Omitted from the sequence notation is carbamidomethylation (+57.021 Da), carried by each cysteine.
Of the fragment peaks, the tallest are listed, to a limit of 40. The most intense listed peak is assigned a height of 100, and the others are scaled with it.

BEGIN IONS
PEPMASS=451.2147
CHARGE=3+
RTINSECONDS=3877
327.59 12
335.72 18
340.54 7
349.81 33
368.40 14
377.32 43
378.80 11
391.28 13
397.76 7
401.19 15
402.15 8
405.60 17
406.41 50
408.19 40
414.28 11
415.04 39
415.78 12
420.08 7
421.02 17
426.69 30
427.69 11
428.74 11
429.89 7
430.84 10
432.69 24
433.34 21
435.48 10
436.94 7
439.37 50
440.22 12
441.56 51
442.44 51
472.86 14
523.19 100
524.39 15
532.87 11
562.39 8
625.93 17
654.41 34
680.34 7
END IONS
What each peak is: 327.59 (y5(2+)), 340.54 (b5-H2O(2+)), 349.81 (b5(2+)), 408.19 (y3), 415.04 (b6(2+)), 421.02 (y6(2+)), 472.86 (b7(2+)), 523.19 (y4), 532.87 (y8(2+)), 625.93 (y9(2+)), 654.41 (y5), 680.34 (b5-H2O)
Likeliest peptide: TWHSWMDNIR[Label:13C(6)]
Confidence: 99%
Modified residues: a heavy SILAC label on R10 | Chemical formula: C54[13C]6H84N18O16S | Precursor error: -0.9 ppm | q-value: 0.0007 | Residues whose order the peaks leave open: H3-S4, N8-R10

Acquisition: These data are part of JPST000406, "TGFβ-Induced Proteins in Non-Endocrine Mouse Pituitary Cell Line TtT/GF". Sample origin: Mus musculus. enzyme=trypsin. Which instrument? LTQ Orbitrap. Expect fragment mass errors of up to 0.5 m/z.